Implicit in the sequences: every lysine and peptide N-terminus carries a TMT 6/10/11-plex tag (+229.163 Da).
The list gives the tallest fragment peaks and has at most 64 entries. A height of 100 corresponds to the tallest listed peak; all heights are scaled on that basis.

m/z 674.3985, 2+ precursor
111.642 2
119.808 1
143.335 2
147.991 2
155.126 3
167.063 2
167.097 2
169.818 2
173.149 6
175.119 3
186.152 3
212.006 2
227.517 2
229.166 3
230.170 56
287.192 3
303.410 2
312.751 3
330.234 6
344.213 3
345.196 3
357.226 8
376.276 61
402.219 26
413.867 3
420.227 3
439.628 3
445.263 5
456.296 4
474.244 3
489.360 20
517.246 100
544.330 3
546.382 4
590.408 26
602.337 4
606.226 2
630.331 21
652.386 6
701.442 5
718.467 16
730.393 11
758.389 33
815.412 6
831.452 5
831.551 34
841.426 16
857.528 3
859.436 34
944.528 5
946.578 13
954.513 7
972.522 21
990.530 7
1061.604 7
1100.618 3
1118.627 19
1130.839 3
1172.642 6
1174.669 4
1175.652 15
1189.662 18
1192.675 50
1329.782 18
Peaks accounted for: y1 +K 376.276 | y2 +I 489.360 | y3 +T 590.408 | y4 +Q 718.467 | y5 +L 831.551 | y6 +D 946.578 | y7 +D 1061.604 | b1 +G 287.192 | b2 +D 402.219 | b3 +D 517.246 | b4 +L 630.331 | b5 +Q 758.389 | b6 +T 859.436 | b7 +I 972.522 | y4-NH3 701.442 | b6-H2O 841.426 | b7-H2O 954.513 | a4 602.337 | a5 730.393 | a7 944.528 | intact tag 230.170
Candidate: GDDLQTIK (99%)
Modified residues: only the fixed ones
Neutral mass: 1346.782 Da
Order not shown by the fragments: none

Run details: The sample was taken from Canis lupus familiaris. Sample conditions: strain: MDCK-II. Digestion of the proteins employed trypsin. MS/MS acquired on Orbitrap Fusion Lumos.